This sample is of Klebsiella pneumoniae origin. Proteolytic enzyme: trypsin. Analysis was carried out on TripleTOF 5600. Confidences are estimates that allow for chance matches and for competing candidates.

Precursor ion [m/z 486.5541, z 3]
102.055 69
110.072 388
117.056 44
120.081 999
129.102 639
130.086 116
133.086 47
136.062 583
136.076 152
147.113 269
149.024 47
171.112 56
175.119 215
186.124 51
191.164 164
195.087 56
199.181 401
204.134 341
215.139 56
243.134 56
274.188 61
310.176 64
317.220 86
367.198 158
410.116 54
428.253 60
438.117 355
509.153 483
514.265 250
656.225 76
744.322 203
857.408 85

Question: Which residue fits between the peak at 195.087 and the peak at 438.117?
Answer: The observed gap, 243.030, agrees with the residue mass of tyrosine (Y) with phosphorylation, 243.030.

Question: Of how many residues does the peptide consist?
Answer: The peptide is 12 residues long.

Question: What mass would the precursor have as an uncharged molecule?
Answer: With 1.00728 as the proton mass, (m/z − 1.00728) × 3 = 1456.640 Da.

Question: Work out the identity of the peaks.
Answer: 147.113 = y1; 204.134 = y2; 317.220 = y3; 195.087 = b2; 438.117 = b3; 509.153 = b4; 656.225 = b5; 129.102 = y1-H2O; 130.086 = y1-NH3; 186.124 = y2-H2O; 428.253 = y4-H2O; 171.112 = internal LG; 215.139 = internal EL-CO; 243.134 = internal EL; 102.055 = immonium E; 110.072 = immonium H; 120.081 = immonium F; 136.076 = immonium Y

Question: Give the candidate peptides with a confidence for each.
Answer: HGY(ph)AFNELELGK
Est. probability: 99%

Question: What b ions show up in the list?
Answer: b2, b3, b4 and b5.